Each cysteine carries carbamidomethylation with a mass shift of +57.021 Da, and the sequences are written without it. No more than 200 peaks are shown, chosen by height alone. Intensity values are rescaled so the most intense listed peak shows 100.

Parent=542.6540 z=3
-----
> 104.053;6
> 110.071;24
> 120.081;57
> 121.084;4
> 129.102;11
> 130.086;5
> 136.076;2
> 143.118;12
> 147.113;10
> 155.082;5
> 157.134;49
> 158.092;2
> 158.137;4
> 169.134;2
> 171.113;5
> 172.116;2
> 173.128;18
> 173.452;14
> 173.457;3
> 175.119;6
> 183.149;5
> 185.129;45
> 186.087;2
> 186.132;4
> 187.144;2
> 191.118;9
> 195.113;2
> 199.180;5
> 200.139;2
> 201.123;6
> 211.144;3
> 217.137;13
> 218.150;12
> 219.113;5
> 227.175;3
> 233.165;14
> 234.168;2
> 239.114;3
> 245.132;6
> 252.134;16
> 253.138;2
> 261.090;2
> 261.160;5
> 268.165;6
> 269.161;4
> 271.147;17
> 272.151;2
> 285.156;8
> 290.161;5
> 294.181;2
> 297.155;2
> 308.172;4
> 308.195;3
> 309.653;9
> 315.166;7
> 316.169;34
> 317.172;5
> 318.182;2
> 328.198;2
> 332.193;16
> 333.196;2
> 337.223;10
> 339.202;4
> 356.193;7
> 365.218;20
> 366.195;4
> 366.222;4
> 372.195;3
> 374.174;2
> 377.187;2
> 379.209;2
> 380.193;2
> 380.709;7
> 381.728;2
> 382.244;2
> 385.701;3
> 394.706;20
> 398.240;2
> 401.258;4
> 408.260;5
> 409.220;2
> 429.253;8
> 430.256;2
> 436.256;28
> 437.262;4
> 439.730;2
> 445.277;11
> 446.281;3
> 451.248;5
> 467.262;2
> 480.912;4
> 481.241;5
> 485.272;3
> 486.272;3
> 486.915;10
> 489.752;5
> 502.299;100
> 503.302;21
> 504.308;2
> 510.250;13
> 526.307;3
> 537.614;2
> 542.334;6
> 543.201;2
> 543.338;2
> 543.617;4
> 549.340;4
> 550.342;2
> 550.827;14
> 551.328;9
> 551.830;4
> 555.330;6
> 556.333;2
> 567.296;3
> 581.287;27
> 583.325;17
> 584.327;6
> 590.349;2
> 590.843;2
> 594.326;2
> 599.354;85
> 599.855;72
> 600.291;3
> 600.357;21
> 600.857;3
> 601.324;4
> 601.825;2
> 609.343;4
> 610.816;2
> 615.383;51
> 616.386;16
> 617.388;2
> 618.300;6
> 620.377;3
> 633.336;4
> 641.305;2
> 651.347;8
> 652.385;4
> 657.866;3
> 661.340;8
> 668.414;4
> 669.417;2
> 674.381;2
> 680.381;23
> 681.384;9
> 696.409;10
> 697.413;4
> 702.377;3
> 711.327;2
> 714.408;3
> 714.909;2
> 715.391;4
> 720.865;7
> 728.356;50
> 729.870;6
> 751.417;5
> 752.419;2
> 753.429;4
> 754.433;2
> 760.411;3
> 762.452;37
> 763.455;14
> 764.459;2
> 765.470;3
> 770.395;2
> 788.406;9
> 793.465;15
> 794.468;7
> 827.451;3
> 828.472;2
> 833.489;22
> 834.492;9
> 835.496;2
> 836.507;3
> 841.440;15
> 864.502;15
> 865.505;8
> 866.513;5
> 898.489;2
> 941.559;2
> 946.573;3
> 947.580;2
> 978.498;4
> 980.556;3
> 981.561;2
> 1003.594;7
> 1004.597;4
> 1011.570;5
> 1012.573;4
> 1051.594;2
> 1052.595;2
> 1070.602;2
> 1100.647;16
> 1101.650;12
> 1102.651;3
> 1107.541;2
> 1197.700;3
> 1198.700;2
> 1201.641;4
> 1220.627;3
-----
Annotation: 147.113 [y_1], 218.150 [y_2], 332.193 [y_3], 445.277 [y_4], 502.299 [y_5], 615.383 [y_6], 308.195 [y_6++], 762.452 [y_7], 381.728 [y_7++], 833.489 [y_8], 946.573 [y_9], 1003.594 [y_10], 1100.647 [y_11], 550.827 [y_11++], 1197.700 [y_12], 599.354 [y_12++], 185.129 [b_2], 316.169 [b_3], 429.253 [b_4], 526.307 [b_5], 680.381 [b_7], 793.465 [b_8], 864.502 [b_9], 1011.570 [b_10], 129.102 [y_1-H2O], 130.086 [y_1-NH3], 200.139 [y_2-H2O], 201.123 [y_2-NH3], 315.166 [y_3-NH3], 485.272 [y_5-NH3], 590.843 [y_12-NH3++], 157.134 [a_2], 401.258 [a_4], 652.385 [a_7], 765.470 [a_8], 836.507 [a_9], 155.082 [int PG], 158.092 [int NA-CO], 183.149 [int LP-CO], 186.087 [int NA], 191.118 [int AF-CO], 195.113 [int PP], 211.144 [int LP], 217.137 [int LM-CO], 219.113 [int AF], 233.165 [int FI-CO], 245.132 [int LM], 252.134 [int PPG], 261.160 [int FI], 268.165 [int PGL], 285.156 [int GLN], 318.182 [int FIG], 339.202 [int PGLA], 356.193 [int GLNA], 365.218 [int LPPG], 398.240 [int IGLN], 436.256 [int PPGLA], 486.272 [int PGLAF], 583.325 [int PPGLAF], 104.053 [imm M], 120.081 [imm F], 121.084 [imm F M+1], 158.137 [a_2 M+1], 186.132 [b_2 M+1], 234.168 [int FI-CO M+1], 253.138 [int PPG M+1], 317.172 [b_3 M+1], 333.196 [y_3 M+1], 366.222 [int LPPG M+1], 430.256 [b_4 M+1], 437.262 [int PPGLA M+1], 446.281 [y_4 M+1], 503.302 [y_5 M+1], 504.308 [y_5 M+2], 551.328 [y_11++ M+1], 551.830 [y_11++ M+2], 584.327 [int PPGLAF M+1], 599.855 [y_12++ M+1], 600.357 [y_12++ M+2], 600.857 [y_12++ M+3], 616.386 [y_6 M+1], 617.388 [y_6 M+2], 681.384 [b_7 M+1], 763.455 [y_7 M+1], 764.459 [y_7 M+2], 794.468 [b_8 M+1], 834.492 [y_8 M+1], 835.496 [y_8 M+2], 865.505 [b_9 M+1], 866.513 [b_9 M+2], 947.580 [y_9 M+1], 1004.597 [y_10 M+1], 1012.573 [b_10 M+1], 1101.650 [y_11 M+1], 1102.651 [y_11 M+2], 1198.700 [y_12 M+1]
First choice: ALMLPPGLAFIGLNAK
Confidence: 99%
Formula: C77H128N18O18S | Calculated mass: 1624.9375 Da | Precursor error: +1.7 ppm | Share of listed intensity explained: 68% | Cleavages seen: 14 of 15 | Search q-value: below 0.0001 | Protein match: Aminotransferase (SMUL_2665, A0AA86ANF0) | Residues: 185-200 | Protein's organism: Sulfurospirillum multivorans | Observed mass: 1624.940 Da | Order not fixed by the main ion series: A1-L2
Probable co-eluting peptide: GIHTLEHLFAGFMR, 3+, precursor 543.62. Ions: 171.113 [b_2], 175.119 [y_1], 308.172 [b_3], 409.220 [b_4], 510.250 [y_4], 581.287 [y_5], 651.347 [b_6], 728.356 [y_6], 788.406 [b_7], 841.440 [y_7], 978.498 [y_8], 1107.541 [y_9], 1220.627 [y_10]

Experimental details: Organisms in this study: Sulfurospirillum multivorans and Sulfurospirillum cavolei NBRC 109482. Sample details: material: cells; extract: crude extract, short SDS gel cleanup. Protein digestion was performed with trypsin. Run on Orbitrap Fusion, fragmented with HCD.